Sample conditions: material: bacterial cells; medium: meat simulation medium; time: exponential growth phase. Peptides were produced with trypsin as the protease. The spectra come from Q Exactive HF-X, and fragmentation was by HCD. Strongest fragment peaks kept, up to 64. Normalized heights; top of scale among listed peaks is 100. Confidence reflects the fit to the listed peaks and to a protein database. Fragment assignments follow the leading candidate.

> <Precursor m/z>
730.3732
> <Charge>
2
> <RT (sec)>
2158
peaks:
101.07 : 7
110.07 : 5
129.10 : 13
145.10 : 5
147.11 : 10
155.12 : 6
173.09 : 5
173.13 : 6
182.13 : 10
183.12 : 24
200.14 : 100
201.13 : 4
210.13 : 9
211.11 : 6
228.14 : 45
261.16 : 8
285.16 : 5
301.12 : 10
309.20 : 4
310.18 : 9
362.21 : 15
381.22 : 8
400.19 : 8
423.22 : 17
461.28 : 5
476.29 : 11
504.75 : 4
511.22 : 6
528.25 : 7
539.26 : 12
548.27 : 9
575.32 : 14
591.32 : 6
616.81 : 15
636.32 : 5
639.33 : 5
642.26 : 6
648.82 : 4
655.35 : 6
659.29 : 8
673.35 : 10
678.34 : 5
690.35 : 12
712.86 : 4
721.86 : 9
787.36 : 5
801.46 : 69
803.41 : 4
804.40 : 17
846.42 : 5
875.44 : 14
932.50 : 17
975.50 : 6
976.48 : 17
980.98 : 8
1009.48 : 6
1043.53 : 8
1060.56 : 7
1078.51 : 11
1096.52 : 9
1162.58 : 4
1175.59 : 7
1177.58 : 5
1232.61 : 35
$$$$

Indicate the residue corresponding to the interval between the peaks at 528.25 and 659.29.
That is a gap of 131.04, so it matches methionine (M) (residue mass 131.04).

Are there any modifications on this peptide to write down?
No.

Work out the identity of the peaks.
mz,ion
147.11,y_1
476.29,y_4
591.32,y_5
801.46,y_7
932.50,y_8
1060.56,y_9
1175.59,y_10
1232.61,y_11
616.81,y_11²⁺
673.35,y_12²⁺
228.14,b_2
285.16,b_3
400.19,b_4
528.25,b_5
659.29,b_6
129.10,y_1-H2O
1043.53,y_9-NH3
210.13,b_2-H2O
211.11,b_2-NH3
511.22,b_5-NH3
642.26,b_6-NH3
200.14,a_2
721.86,precursor-NH3²⁺
301.12,int. GDQ
655.35,int. PLDNSK
101.07,imm. Q

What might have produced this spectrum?
NLGDQMPLDNSKK
Confidence: very strong, 99%
Other contenders: nothing close

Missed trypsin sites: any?
The sequence shows 1: after K12.